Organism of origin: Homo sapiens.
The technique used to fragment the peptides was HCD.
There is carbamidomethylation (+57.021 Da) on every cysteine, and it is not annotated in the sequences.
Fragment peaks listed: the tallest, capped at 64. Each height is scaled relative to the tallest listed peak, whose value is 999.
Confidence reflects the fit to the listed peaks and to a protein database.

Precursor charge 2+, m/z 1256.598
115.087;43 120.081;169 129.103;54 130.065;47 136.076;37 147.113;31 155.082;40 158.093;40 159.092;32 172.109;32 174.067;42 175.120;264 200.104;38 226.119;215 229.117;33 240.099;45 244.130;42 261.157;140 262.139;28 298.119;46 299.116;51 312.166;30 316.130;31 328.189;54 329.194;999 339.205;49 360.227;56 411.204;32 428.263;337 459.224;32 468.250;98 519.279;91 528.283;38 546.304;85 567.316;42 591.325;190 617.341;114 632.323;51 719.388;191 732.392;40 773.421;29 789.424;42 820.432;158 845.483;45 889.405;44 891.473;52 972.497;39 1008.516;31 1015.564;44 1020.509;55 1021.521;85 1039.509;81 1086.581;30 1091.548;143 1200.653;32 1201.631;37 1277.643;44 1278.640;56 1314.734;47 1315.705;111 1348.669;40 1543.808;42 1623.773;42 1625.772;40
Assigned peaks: y1 +R (175.120) | y3 +PG (329.194) | y4 +V (428.263) | y5 +Y (591.325) | y7 +GA (719.388) | y8 +T (820.432) | y9 +A (891.473) | y10 +E (1020.509) | y11 +A (1091.548) | y12 +W (1277.643) | y13 +A (1348.669) | b2 +AQ (200.104) | b8 (889.405) | y1-NH3 (158.093) | y3-NH3 (312.166) | a2 (172.109) | internal PG (155.082) | imm F (120.081) | imm Y (136.076) | imm W (159.092) | y12 13C (1278.640)
Suggested sequence: AQQEDFGIFQAWAEATGAYVPGR
Est. probability: 99%
PTMs: none | Chemical formula: C114H162N30O35 | Calculated monoisotopic mass: 2511.1819 Da | Protein match: Interferon regulatory factor 3 (IRF3, Q14653) | Protein's organism: Homo sapiens | Residues whose order the peaks leave open: A1-Q2, Q3-I8, F9-Q10, G17-A18, P21-G22